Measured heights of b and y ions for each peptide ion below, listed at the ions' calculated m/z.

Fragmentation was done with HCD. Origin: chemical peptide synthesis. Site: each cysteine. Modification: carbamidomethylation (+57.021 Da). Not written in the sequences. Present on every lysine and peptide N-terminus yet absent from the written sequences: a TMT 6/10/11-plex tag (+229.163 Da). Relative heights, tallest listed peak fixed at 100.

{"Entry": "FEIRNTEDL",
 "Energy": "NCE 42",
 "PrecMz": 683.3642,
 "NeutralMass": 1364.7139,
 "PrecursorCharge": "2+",
 "mz_array": [132.10, 247.13, 377.24, 388.24, 445.26, 495.78, 506.28, 560.30, 617.82, 619.37, 747.36, 775.47, 860.45, 989.49],
 "intensity_array": [13, 13, 34, 24, 6, 4, 100, 17, 34, 39, 18, 2, 20, 6],
 "annotation": ["y1", "y2", "b1", "b4++", "b5++", "b6++", "b2", "b7++", "b8++", "b3", "y6", "b4", "y7", "y8"]}

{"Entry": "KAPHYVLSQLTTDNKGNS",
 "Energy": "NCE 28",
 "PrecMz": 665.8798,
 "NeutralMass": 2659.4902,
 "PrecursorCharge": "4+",
 "mz_array": [106.05, 352.55, 385.57, 423.27, 446.79, 452.28, 482.75, 494.97, 528.32, 532.66, 566.34, 577.86, 634.40, 638.37, 677.92, 741.95, 748.42, 795.47, 798.49, 814.48, 849.01, 863.44, 957.05, 964.49, 1065.54],
 "intensity_array": [3, 5, 11, 11, 9, 5, 6, 48, 14, 36, 36, 27, 50, 11, 36, 100, 23, 30, 48, 12, 14, 28, 6, 27, 16],
 "annotation": ["y1", "b5+++", "b6+++", "b7+++", "b4++", "b8+++", "y7++", "b9+++", "b5++", "b10+++", "b11+++", "b6++", "b7++", "b13+++", "b8++", "b9++", "y5", "b15+++", "b10++", "b16+++", "b11++", "y6", "b13++", "y7", "y8"]}

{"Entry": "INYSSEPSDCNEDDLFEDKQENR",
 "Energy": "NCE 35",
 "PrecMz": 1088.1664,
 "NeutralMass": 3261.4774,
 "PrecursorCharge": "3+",
 "mz_array": [175.12, 289.16, 343.25, 418.20, 452.26, 457.30, 509.78, 546.26, 620.36, 647.83, 704.38, 707.39, 761.89, 794.42, 883.92, 903.52, 923.47, 1018.55, 1020.96, 1147.59, 1170.52, 1222.58, 1278.55, 1294.66, 1407.74, 1522.77, 1544.69, 1637.80, 1740.72, 1855.75],
 "intensity_array": [34, 40, 66, 8, 95, 49, 19, 12, 36, 10, 73, 36, 45, 39, 7, 42, 100, 19, 33, 15, 36, 36, 6, 22, 21, 13, 10, 8, 9, 9],
 "annotation": ["y1", "y2", "b1", "y3", "y5++", "b2", "y6++", "y4", "b3", "y8++", "y9++", "b4", "y10++", "b5", "y12++", "y5", "b6", "y6", "y14++", "y7", "y17++", "b9", "y19++", "y8", "y9", "y10", "b22++", "y11", "b13", "b14"]}

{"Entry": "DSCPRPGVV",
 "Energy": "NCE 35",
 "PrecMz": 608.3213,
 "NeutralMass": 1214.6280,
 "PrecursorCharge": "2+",
 "mz_array": [118.09, 217.15, 274.18, 345.20, 371.23, 423.21, 432.23, 500.25, 549.78, 592.26, 624.38, 784.41, 845.41, 871.45],
 "intensity_array": [4, 11, 4, 59, 48, 100, 14, 16, 36, 78, 31, 10, 6, 86],
 "annotation": ["y1", "y2", "y3", "b1", "y4", "b5++", "b2", "b7++", "b8++", "b3", "y6", "y7", "b5", "y8"]}

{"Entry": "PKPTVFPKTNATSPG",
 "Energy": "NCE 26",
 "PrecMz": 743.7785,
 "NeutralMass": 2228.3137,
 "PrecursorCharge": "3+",
 "mz_array": [173.09, 260.12, 342.74, 441.79, 491.33, 551.31, 564.86, 624.84, 684.48, 792.02, 842.54, 899.56, 935.08, 981.65, 985.61, 1029.12, 1101.61, 1128.72, 1248.68, 1545.85],
 "intensity_array": [100, 36, 29, 7, 36, 7, 82, 7, 7, 14, 7, 7, 21, 4, 36, 89, 21, 4, 7, 4],
 "annotation": ["y2", "y3", "b2++", "b4++", "b5++", "y9++", "b6++", "y10++", "b2", "b8++", "b9++", "b10++", "b11++", "b5", "b12++", "b13++", "y9", "b6", "y10", "y13"]}

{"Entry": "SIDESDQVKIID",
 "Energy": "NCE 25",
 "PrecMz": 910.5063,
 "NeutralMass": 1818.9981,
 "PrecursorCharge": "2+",
 "mz_array": [317.20, 430.29, 545.31, 674.36, 717.47, 730.90, 787.45, 843.99, 876.41, 944.60, 1004.47, 1103.54, 1146.66, 1275.70, 1390.73, 1503.81],
 "intensity_array": [5, 6, 27, 7, 7, 31, 52, 100, 21, 16, 3, 4, 5, 19, 4, 4],
 "annotation": ["b1", "b2", "b3", "b4", "y4", "b9++", "b10++", "b11++", "b6", "y6", "b7", "b8", "y8", "y9", "y10", "y11"]}

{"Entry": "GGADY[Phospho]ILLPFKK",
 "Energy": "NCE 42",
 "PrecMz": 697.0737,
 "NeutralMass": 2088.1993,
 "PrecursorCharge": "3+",
 "mz_array": [287.19, 344.21, 367.27, 376.28, 415.25, 440.80, 489.33, 530.28, 545.87, 658.96, 733.53, 773.31, 880.60, 886.39, 977.65, 999.47, 1090.74, 1112.56, 1203.82],
 "intensity_array": [13, 13, 5, 37, 14, 4, 87, 100, 16, 2, 13, 73, 11, 50, 80, 37, 11, 16, 6],
 "annotation": ["b1", "b2", "y2++", "y1", "b3", "y3++", "y4++", "b4", "y5++", "y7++", "y2", "b5", "y3", "b6", "y4", "b7", "y5", "b8", "y6"]}

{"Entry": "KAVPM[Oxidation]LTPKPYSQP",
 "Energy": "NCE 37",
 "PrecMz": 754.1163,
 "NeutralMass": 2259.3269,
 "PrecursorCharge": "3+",
 "mz_array": [116.07, 294.22, 329.74, 331.16, 379.27, 427.80, 501.31, 557.86, 587.43, 591.28, 608.38, 658.47, 757.53, 835.54, 948.54, 965.59, 1001.62, 1045.59, 1114.71, 1146.64, 1215.75],
 "intensity_array": [13, 8, 50, 1, 100, 7, 33, 15, 14, 8, 12, 24, 35, 3, 4, 1, 2, 22, 1, 5, 2],
 "annotation": ["y1", "b1++", "b2++", "y3", "b3++", "b4++", "b5++", "b6++", "b1", "y5", "b7++", "b2", "b3", "b9++", "y6", "b11++", "b5", "y7", "b6", "y8", "b7"]}

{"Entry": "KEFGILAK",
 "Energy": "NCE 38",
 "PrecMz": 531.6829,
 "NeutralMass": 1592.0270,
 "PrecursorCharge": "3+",
 "mz_array": [294.22, 358.74, 376.28, 432.27, 439.29, 447.31, 460.78, 517.33, 560.40, 573.87, 587.43, 609.39, 673.48, 716.47, 730.50, 863.54, 877.57, 920.56, 1006.61, 1033.64, 1146.73, 1217.77],
 "intensity_array": [15, 72, 45, 33, 1, 75, 100, 89, 69, 54, 6, 24, 9, 5, 23, 2, 12, 9, 8, 9, 5, 3],
 "annotation": ["b1++", "b2++", "y1", "b3++", "y6++", "y2", "b4++", "b5++", "y3", "b6++", "b1", "b7++", "y4", "b2", "y5", "b3", "y6", "b4", "y7", "b5", "b6", "b7"]}

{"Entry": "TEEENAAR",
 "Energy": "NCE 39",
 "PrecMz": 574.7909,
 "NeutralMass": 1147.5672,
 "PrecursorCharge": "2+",
 "mz_array": [175.12, 246.16, 317.19, 331.22, 431.24, 460.26, 560.28, 589.30, 689.32, 718.35, 818.36, 832.39, 903.43, 974.46],
 "intensity_array": [100, 5, 7, 13, 16, 16, 16, 21, 14, 31, 13, 39, 19, 20],
 "annotation": ["y1", "y2", "y3", "b1", "y4", "b2", "y5", "b3", "y6", "b4", "y7", "b5", "b6", "b7"]}

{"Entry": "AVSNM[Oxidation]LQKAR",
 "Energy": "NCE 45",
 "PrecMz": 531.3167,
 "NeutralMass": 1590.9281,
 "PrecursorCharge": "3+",
 "mz_array": [175.12, 246.16, 301.21, 302.21, 366.24, 400.28, 422.78, 487.31, 496.30, 601.35, 603.41, 731.47, 748.39, 844.56, 861.47],
 "intensity_array": [81, 15, 79, 16, 6, 61, 15, 62, 4, 100, 4, 11, 6, 9, 1],
 "annotation": ["y1", "y2", "b1", "y3++", "y4++", "b2", "y5++", "b3", "y6++", "b4", "y3", "y4", "b5", "y5", "b6"]}